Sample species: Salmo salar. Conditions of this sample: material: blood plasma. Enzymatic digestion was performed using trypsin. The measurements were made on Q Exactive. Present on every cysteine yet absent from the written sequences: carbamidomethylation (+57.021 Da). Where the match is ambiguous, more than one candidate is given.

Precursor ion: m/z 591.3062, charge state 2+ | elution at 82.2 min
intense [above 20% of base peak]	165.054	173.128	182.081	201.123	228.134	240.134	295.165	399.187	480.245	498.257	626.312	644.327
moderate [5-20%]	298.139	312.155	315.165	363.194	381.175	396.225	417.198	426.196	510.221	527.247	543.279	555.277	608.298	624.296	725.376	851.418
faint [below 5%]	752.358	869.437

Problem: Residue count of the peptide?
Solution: It contains 11 residues.

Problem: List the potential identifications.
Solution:
#1 VQSVETVGSLY (99%)

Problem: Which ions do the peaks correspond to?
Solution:
| m/z | ion |
|---|---|
| 173.128 | internal TV-CO |
| 182.081 | y1 |
| 201.123 | internal TV |
| 228.134 | b2 |
| 295.165 | y2 |
| 298.139 | b3-NH3 |
| 315.165 | b3 |
| 396.225 | b4-H2O |
| 417.198 | internal SVET |
| 543.279 | b5 |
| 626.312 | b6-H2O |
| 644.327 | b6 |
| 725.376 | b7-H2O |
| 869.437 | b9-H2O |

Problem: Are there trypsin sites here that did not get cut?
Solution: No missed sites.

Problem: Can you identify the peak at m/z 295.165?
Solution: The signal at m/z 295.165 corresponds to y2, namely the last 2 residues (LY), charge 1+.